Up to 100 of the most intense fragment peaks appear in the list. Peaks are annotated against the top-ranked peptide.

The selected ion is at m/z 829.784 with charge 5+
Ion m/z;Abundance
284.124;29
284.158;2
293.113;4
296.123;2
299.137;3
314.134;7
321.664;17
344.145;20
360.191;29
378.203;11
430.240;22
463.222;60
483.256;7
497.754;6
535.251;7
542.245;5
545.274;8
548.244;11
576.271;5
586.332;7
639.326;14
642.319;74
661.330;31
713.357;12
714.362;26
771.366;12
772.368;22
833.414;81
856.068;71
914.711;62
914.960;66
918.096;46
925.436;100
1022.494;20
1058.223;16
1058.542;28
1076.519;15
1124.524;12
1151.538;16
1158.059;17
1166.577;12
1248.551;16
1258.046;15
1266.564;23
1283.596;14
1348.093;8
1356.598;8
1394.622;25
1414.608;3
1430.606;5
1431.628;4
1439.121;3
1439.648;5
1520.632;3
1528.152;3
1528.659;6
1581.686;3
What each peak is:
833.414: y13 2+
661.330: b5
1394.622: b11
1266.564: b10
772.368: y18 3+
1022.494: b8
1158.059: y18 2+
1248.551: b10-H2O
1151.538: b9
1076.519: y17 2+
639.326: y10 2+
548.244: b4
576.271: b9 2+
Proposed sequence: FEDRIPTYEDQWSYYDDKQPYQPRPFENQHPR (confidence 0.90)
Mods: none | Intensity explained: 25% | Cleavages seen: 10 of 31 | Source protein: Tight junction protein 1 (Tjp1, P39447) | Protein positions: 1080-1111 | Species: Mus musculus

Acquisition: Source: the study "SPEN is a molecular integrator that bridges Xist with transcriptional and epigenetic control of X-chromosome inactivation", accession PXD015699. Taxonomy: Mus musculus. The sample: material: nuclear extract; extract: GFP-trap immunoprecipitate. Protein digestion was performed with trypsin. Acquisition details: instrument Q Exactive HF-X, fragmentation HCD.